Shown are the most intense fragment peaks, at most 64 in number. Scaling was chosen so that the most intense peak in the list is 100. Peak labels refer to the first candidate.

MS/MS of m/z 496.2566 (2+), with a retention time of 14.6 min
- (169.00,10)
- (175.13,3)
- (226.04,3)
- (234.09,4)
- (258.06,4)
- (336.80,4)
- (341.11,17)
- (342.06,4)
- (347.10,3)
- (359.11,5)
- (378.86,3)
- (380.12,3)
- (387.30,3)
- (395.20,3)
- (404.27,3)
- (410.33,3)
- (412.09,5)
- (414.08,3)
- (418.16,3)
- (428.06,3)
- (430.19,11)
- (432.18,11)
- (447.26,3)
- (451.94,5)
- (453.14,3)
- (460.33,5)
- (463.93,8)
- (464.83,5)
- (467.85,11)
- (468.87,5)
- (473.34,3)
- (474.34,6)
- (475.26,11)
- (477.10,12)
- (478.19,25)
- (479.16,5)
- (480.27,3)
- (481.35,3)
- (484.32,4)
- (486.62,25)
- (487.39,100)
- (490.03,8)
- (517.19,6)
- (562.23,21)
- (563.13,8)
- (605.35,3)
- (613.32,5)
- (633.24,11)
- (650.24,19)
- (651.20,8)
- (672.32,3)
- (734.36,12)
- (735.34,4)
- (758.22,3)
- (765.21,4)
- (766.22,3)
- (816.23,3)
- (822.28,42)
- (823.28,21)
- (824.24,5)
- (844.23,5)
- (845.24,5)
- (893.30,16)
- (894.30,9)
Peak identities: 234.09 (y2+), 258.06 (b3+), 341.11 (b4-H2O+), 347.10 (y3+), 359.11 (b4+), 412.09 (b5-H2O+), 418.16 (y4+), 430.19 (b5+), 432.18 (y9++), 475.26 (y5+), 487.39 (precursor-H2O++), 517.19 (b6+), 562.23 (y6+), 563.13 (y6+ isotope), 633.24 (y7+), 734.36 (y8+), 735.34 (y8+ isotope)
Assignment: AGETASGALSK, firm, 99%
Modified residues: none
Theoretical neutral mass: 990.4982 Da
Intensity explained: 41%
Observed mass: 990.499 Da
Specificity: one end was not made by the enzyme
Order not fixed by the main ion series: A1-G2, S10-K11

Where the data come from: The sample: run type: standard; material: synthetic tryptic peptide pool. Fragmentation was carried out by CID, with Orbitrap Fusion ETD as the instrument. The fragment scans are low resolution (about ±0.5 m/z). The peptides are synthetic standards.